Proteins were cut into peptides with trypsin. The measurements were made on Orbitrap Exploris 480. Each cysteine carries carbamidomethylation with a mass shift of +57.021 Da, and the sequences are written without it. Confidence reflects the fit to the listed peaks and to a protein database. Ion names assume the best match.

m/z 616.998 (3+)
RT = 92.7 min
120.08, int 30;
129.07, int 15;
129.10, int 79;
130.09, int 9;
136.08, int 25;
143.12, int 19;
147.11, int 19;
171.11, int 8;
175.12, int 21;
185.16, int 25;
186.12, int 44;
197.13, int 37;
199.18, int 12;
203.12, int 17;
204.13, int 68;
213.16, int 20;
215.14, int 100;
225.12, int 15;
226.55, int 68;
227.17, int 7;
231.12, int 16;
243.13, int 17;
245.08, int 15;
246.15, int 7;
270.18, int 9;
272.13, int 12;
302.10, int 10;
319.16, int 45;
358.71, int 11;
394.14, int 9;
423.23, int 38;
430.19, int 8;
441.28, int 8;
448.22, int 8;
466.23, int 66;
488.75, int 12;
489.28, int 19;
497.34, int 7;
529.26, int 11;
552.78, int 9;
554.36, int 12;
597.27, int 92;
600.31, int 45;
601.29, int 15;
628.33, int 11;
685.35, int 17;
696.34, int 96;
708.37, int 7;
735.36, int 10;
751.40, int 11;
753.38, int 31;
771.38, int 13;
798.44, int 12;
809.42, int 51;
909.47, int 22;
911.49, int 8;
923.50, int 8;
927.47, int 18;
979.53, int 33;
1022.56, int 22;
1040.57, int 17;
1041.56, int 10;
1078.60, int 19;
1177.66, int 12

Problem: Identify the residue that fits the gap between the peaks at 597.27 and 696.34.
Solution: With a residue mass of 99.07, valine (V) matches the gap of 99.07.

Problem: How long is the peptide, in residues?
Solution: 17 residues long.

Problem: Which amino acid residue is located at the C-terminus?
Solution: K = lysine.

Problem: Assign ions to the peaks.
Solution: [(147.11, "y1"), (204.13, "y2"), (319.16, "y3"), (466.23, "y4"), (597.27, "y5"), (696.34, "y6"), (809.42, "y7"), (979.53, "y9"), (1078.60, "y10"), (1177.66, "y11"), (243.13, "b2"), (771.38, "b7"), (927.47, "b9"), (129.10, "y1-H2O"), (130.09, "y1-NH3"), (186.12, "y2-H2O"), (448.22, "y4-H2O"), (225.12, "b2-H2O"), (753.38, "b7-H2O"), (909.47, "b9-H2O"), (1022.56, "b10-H2O"), (215.14, "a2"), (143.12, "internal GI-CO"), (171.11, "internal GI"), (185.16, "internal IV-CO"), (199.18, "internal II-CO"), (203.12, "internal VM-CO"), (213.16, "internal IV"), (227.17, "internal II"), (231.12, "internal VM"), (245.08, "internal DE"), (270.18, "internal VGI"), (302.10, "internal DEG"), (394.14, "internal MFD"), (430.19, "internal DEGK"), (120.08, "imm F")]

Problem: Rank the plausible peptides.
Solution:
* EIDEGKVVGIIVMFDGK [high]

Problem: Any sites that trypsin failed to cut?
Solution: Yes; the enzyme missed 1, after K6.

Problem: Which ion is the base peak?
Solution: The peak at m/z 215.14 is assigned to a2, which represents the first 2 residues (EI), charge 1+, minus CO.

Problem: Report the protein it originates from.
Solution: Acetyltransferase (Ferpe_1603, H9UDR9), residues 59 to 75.

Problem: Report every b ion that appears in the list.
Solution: b2, b7 and b9.